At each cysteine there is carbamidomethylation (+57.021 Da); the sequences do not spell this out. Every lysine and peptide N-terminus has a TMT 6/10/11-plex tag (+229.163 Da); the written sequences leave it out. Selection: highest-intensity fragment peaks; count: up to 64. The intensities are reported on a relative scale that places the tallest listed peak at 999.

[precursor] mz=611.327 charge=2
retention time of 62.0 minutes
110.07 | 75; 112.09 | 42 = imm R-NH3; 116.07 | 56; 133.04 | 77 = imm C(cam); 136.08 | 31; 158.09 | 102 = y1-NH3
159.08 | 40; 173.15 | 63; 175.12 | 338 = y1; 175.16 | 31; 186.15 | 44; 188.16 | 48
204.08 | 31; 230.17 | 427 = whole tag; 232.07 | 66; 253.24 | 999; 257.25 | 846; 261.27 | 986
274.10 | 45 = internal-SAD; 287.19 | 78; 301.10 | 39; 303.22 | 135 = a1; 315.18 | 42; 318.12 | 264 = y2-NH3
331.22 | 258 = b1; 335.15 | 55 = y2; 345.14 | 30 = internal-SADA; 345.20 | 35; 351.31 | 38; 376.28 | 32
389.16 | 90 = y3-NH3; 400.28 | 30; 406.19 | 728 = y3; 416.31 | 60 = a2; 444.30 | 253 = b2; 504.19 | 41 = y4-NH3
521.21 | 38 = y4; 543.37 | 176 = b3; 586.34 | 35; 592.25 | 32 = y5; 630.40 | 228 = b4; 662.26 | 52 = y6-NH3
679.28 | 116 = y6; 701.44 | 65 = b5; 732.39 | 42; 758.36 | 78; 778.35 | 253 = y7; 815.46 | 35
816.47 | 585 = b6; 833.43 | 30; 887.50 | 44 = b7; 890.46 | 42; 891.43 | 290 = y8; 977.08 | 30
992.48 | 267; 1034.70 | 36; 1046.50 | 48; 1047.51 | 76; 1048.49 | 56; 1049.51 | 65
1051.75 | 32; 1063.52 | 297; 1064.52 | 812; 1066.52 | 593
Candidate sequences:
#1 TIVSADACR, probability 99%
Molecular formula: C47[13C]4H89N14[15N]O17S
Bond coverage: 8 of 8
Protein's organism: Mytilus galloprovincialis
Neutral mass: 1220.639 Da

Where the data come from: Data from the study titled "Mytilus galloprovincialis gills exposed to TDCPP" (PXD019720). The specimen is from Mytilus galloprovincialis. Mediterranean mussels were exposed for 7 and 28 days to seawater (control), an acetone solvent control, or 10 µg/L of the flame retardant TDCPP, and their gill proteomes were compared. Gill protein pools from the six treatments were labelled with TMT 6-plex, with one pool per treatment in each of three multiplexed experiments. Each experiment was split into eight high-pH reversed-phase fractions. The protease used was trypsin. The data come from LTQ Orbitrap Elite.